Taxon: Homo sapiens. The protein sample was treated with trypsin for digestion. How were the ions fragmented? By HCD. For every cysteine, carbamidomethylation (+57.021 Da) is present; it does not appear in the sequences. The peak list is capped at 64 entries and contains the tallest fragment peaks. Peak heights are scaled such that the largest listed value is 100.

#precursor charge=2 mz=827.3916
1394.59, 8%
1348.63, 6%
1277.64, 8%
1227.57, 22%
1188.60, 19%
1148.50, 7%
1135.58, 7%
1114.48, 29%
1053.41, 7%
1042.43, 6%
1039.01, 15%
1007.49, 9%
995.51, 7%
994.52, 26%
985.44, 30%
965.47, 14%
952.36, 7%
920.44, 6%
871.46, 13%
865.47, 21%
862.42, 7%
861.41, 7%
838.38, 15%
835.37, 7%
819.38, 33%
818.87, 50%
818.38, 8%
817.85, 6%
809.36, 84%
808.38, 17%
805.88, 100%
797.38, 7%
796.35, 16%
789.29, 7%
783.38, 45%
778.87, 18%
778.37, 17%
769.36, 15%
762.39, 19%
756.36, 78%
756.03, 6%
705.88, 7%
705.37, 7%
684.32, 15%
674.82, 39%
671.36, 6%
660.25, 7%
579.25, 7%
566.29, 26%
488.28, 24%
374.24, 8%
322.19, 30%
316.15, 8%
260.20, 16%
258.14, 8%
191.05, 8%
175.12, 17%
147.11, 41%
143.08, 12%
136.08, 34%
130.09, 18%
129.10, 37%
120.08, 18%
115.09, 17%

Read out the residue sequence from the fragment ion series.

In neutral form, the 2+ precursor at m/z 827.3916 has a mass of 1652.769 Da.

y-ion ladder, read starting at the C-terminus, from H2O plus a proton (19.018):
y1 147.11: +128.09 = K
y2 260.20: +113.09 = L/I
y3 374.24: +114.04 = N
y4 488.28: +114.04 = N
y 865.47: +377.19 = an unassigned stretch
y 994.52: +129.05 = E
y 1188.60: +194.08 = a gap that could be G + H
y 1348.63: +160.03 = C(+57.02)
Gap between the last y ion and the whole peptide (MH+): 305.15 = an unassigned stretch

The b series goes from the N-terminus, and its starting value is a proton (1.007):
b 143.08: +142.07 = perhaps A + A
b 660.25: +517.17 = an unassigned stretch
b 789.29: +129.04 = E
b 952.36: +163.07 = Y
b 1053.41: +101.05 = T
b 1394.59: +341.18 = an unassigned stretch
Last b -> MH+ - H2O (whole peptide): 241.18 = a gap that could be K + L/I

Between the cleavages of b 143.08 and y 1348.63, by the precursor mass: 163.07 = Y
Between the cleavages of b 1053.41 and y 488.28, by the precursor mass: 113.09 = L/I

That gives (142.07 Da)YC(194.08 Da)EYTLNNLK; these steps do not settle the rest. L = Leu or Ile.

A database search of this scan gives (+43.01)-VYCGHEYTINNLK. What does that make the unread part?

The gap of 142.07 is (+43.01)-V, calculated 142.074.
The gap of 194.08 is GH, calculated 194.080.
Its calculated mass is 1652.762 Da, and the precursor gives 1652.769.

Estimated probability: 0.99
Explained peaks:
- a_1+, 115.09
- y_1-H2O+, 129.10
- y_1-NH3+, 130.09
- immonium Y, 136.08
- b_1+, 143.08
- y_1+, 147.11
- y_2+, 260.20
- y_3+, 374.24
- y_4+, 488.28
- y_9++, 566.29
- b_5+, 660.25
- y_11++, 674.82
- y_12++, 756.36
- b_6+, 789.29
- precursor-H2O++, 818.38
- precursor-NH3++, 818.87
- y_7+, 865.47
- b_7+, 952.36
- y_8+, 994.52
- b_8+, 1053.41
- b_9-H2O+, 1148.50
- y_10+, 1188.60
- y_11+, 1348.63
- b_11+, 1394.59